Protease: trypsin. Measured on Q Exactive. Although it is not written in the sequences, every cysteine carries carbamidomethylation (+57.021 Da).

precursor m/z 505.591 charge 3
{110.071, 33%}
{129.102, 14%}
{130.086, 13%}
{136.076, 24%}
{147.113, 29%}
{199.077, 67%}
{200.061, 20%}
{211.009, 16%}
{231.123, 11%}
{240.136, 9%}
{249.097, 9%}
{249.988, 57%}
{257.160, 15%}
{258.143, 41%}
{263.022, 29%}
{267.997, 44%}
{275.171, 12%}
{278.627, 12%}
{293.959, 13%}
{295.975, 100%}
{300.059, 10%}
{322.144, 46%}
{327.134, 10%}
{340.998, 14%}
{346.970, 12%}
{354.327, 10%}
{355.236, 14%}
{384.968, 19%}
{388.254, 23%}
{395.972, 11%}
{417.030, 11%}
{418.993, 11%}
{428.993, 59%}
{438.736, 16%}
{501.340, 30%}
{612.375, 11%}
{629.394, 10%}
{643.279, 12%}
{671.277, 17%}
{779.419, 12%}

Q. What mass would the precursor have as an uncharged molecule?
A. Evaluating 3 × (m/z − 1.00728) gives 1513.751 Da.

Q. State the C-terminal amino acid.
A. K (lysine).

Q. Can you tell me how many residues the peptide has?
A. It contains 13 residues.

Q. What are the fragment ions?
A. 147.113 [y1+], 275.171 [y2+], 388.254 [y3+], 501.340 [y4+], 629.394 [y5+], 671.277 [b6+], 129.102 [y1-H2O+], 130.086 [y1-NH3+], 257.160 [y2-H2O+], 258.143 [y2-NH3+], 612.375 [y5-NH3+], 327.134 [b6-H2O++], 643.279 [a6+], 355.236 [QLL internal], 110.071 [imm(H)], 136.076 [imm(Y)]

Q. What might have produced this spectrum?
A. SPEHGYSQQLLQK
Confidence: high, 99%
Also possible: none